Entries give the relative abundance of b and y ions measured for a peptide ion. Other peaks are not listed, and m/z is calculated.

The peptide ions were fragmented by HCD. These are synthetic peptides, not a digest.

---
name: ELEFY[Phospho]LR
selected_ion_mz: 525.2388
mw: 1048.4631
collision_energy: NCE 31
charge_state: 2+
mz: [175.1190, 243.1339, 288.2030, 339.6542, 372.1765, 531.2327, 678.3011, 807.3437, 920.4277]
y: [190, 150, 290, 130, 20, 699, 999, 290, 20]
ion: ["y1", "b2", "y2", "y4^2", "b3", "y3", "y4", "y5", "y6"]

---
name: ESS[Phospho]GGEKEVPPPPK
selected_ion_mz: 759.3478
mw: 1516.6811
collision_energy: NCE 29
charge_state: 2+
mz: [147.1128, 244.1656, 341.2183, 438.2711, 535.3239, 540.7159, 567.8113, 589.2422, 634.3923, 651.3105, 763.4349, 891.5298, 983.3718, 1134.6154]
y: [30, 200, 569, 360, 999, 60, 310, 50, 90, 90, 110, 100, 150, 60]
ion: ["y1", "y2", "y3", "y4", "y5", "b10^2", "y11^2", "b11^2", "y6", "y12^2", "y7", "y8", "b9", "y11"]

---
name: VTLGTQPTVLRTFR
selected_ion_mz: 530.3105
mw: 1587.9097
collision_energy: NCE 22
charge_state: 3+
mz: [201.1234, 371.2289, 495.2982, 559.3275, 609.8513, 638.3621, 694.9041, 745.4279]
y: [200, 10, 80, 50, 110, 589, 999, 240]
ion: ["b2", "b4", "y8^2", "y9^2", "y10^2", "y11^2", "y12^2", "y13^2"]

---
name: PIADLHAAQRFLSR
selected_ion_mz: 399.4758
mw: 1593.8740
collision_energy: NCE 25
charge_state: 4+
mz: [175.1190, 211.1441, 262.1510, 282.1812, 324.1792, 359.6978, 362.5370, 375.2350, 395.2163, 397.2082, 400.2316, 403.7352, 438.5739, 439.2538, 462.2530, 474.7723, 499.9477, 510.2922, 522.3035, 543.3018, 599.8438, 657.3573, 692.8759]
y: [20, 100, 20, 30, 90, 20, 450, 20, 30, 290, 809, 30, 120, 230, 919, 999, 390, 50, 30, 290, 100, 190, 160]
ion: ["y1", "b2", "y2", "b3", "b6^2", "b7^2", "y9^3", "y3", "b8^2", "b4", "y10^3", "y6^2", "y11^3", "y7^2", "y12^3", "y8^2", "y13^3", "b5", "y4", "y9^2", "y10^2", "y11^2", "y12^2"]

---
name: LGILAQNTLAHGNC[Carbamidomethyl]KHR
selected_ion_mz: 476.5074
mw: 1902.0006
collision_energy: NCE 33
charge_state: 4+
mz: [171.1128, 175.1190, 284.1969, 312.1779, 386.1876, 397.2809, 454.7170, 468.3181, 479.2372, 490.2356, 502.9163, 546.7776, 597.3015, 600.3035, 654.3229, 714.3464, 718.3522, 753.8708, 771.3679, 810.4128, 908.4268, 979.4639, 1092.5480, 1193.5956, 1307.6385]
y: [475, 624, 549, 225, 125, 75, 724, 75, 50, 549, 75, 425, 500, 150, 999, 125, 524, 849, 774, 300, 425, 375, 100, 50, 50]
ion: ["b2", "y1", "b3", "y2", "y6^2", "b4", "y7^2", "b5", "y12^3", "y8^2", "y13^3", "y9^2", "y10^2", "y4", "y11^2", "y5", "y12^2", "y13^2", "y6", "y14^2", "y7", "y8", "y9", "y10", "y11"]

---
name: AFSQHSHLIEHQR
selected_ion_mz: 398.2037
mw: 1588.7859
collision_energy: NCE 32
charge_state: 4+
mz: [175.1190, 219.1128, 220.6219, 303.1775, 341.6852, 386.2039, 398.2272, 440.2365, 457.9007, 466.7567, 510.2727, 569.2791, 578.8021, 682.3631, 686.3475, 795.4471, 932.5061, 1019.5381]
y: [290, 120, 140, 290, 160, 150, 190, 649, 160, 140, 250, 999, 370, 799, 120, 460, 240, 170]
ion: ["y1", "b2", "y3^2", "y2", "y5^2", "y9^3", "y6^2", "y3", "y11^3", "y7^2", "y8^2", "y4", "y9^2", "y5", "y11^2", "y6", "y7", "y8"]

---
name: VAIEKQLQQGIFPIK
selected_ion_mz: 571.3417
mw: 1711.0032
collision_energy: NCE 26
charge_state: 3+
mz: [147.1128, 171.1128, 284.1969, 357.2496, 401.7447, 413.2395, 455.7715, 465.7740, 504.3181, 519.8007, 548.3115, 617.4021, 650.3928, 669.3930, 674.4236, 714.9141, 771.4561, 782.4771, 802.4822, 806.9747, 910.5356, 930.5407, 1038.5942, 1043.6248, 1171.6833]
y: [60, 440, 60, 190, 20, 20, 30, 20, 120, 30, 30, 30, 210, 120, 210, 390, 999, 50, 170, 500, 30, 40, 10, 20, 30]
ion: ["y1", "b2", "b3", "y3", "y7^2", "b4", "b8^2", "y8^2", "y4", "b9^2", "b10^2", "y5", "y11^2", "b6", "y6", "y12^2", "y13^2", "b7", "y7", "y14^2", "b8", "y8", "b9", "y9", "y10"]

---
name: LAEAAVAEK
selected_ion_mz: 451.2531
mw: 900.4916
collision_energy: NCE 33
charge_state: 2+
mz: [147.1128, 185.1284, 259.1526, 276.1554, 314.1711, 347.1925, 385.2082, 446.2609, 456.2453, 517.2980, 588.3351, 717.3777, 788.4149]
y: [250, 799, 20, 280, 100, 969, 30, 380, 10, 380, 619, 999, 779]
ion: ["y1", "b2", "y5^2", "y2", "b3", "y3", "b4", "y4", "b5", "y5", "y6", "y7", "y8"]

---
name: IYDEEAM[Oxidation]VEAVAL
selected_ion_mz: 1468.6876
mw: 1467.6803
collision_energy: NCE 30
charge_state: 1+
mz: [277.1547, 392.1816, 521.2242, 650.2668, 721.3039, 868.3393, 967.4077, 1096.4503, 1167.4874]
y: [90, 290, 220, 320, 999, 979, 629, 480, 450]
ion: ["b2", "b3", "b4", "b5", "b6", "b7", "b8", "b9", "b10"]

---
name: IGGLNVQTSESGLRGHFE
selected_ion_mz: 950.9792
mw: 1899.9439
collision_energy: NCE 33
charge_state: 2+
mz: [148.0604, 171.1128, 228.1343, 295.1288, 341.2183, 432.1878, 455.2613, 489.2092, 554.3297, 610.2888, 645.3104, 674.3180, 682.3882, 723.8522, 758.3944, 780.8737, 783.4359, 803.9185, 815.4158, 837.4157, 865.9265, 877.4526, 894.4372, 902.4479, 1031.4905, 1118.5225, 1219.5702, 1347.6288, 1412.7493, 1446.6971, 1469.7706, 1560.7401, 1606.8296, 1787.8671]
y: [30, 180, 889, 100, 100, 100, 220, 100, 210, 20, 140, 50, 40, 40, 50, 70, 20, 70, 210, 40, 40, 40, 50, 460, 220, 659, 979, 999, 30, 350, 20, 230, 20, 20]
ion: ["y1", "b2", "b3", "y2", "b4", "y3", "b5", "y4", "b6", "y11^2", "y5", "y12^2", "b7", "y13^2", "y6", "y14^2", "b8", "b16^2", "y7", "y15^2", "y16^2", "b17^2", "y17^2", "y8", "y9", "y10", "y11", "y12", "b14", "y13", "b15", "y14", "b16", "y17"]

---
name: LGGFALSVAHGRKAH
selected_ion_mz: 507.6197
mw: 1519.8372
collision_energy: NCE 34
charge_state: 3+
mz: [156.0768, 171.1128, 178.1080, 227.1139, 228.1343, 284.6693, 353.1988, 355.2088, 375.2027, 388.7173, 438.2516, 446.2398, 481.7676, 511.3099, 538.3096, 568.3314, 573.8282, 647.3624, 647.8726, 675.8731, 704.3839, 705.3903, 776.4274, 875.4958, 962.5279, 1075.6119]
y: [430, 340, 10, 100, 190, 20, 90, 30, 20, 140, 100, 60, 410, 30, 420, 320, 569, 130, 80, 350, 999, 450, 410, 160, 350, 100]
ion: ["y1", "b2", "y3^2", "y2", "b3", "y5^2", "y6^2", "y3", "b4", "y7^2", "y8^2", "b5", "y9^2", "y4", "y10^2", "y5", "y11^2", "y12^2", "b13^2", "y13^2", "y14^2", "y6", "y7", "y8", "y9", "y10"]

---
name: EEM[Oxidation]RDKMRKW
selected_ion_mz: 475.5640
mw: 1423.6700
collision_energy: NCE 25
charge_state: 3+
mz: [205.0972, 259.0925, 310.6705, 374.7180, 546.7499, 583.7997, 610.7974, 648.3210, 677.2559]
y: [130, 90, 70, 999, 60, 619, 609, 240, 350]
ion: ["y1", "b2", "y4^2", "y5^2", "b8^2", "y8^2", "b9^2", "y9^2", "b5"]

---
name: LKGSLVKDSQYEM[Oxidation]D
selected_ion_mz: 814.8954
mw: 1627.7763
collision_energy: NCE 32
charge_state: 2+
mz: [134.0448, 242.1863, 281.0802, 299.2078, 386.2398, 410.1228, 499.3239, 528.8060, 573.1861, 598.3923, 610.3377, 622.2792, 674.8590, 726.4872, 748.3767, 758.3534, 841.5142, 1031.3986, 1056.6047, 1130.4670, 1219.6681, 1243.5511, 1348.7107, 1387.6046]
y: [50, 450, 999, 70, 150, 180, 120, 60, 170, 430, 90, 80, 150, 90, 150, 230, 90, 280, 260, 160, 290, 80, 320, 440]
ion: ["y1", "b2", "y2", "b3", "b4", "y3", "b5", "b10^2", "y4", "b6", "b11^2", "y10^2", "b12^2", "b7", "b13^2", "y13^2", "b8", "y8", "b10", "y9", "b11", "y10", "b12", "y12"]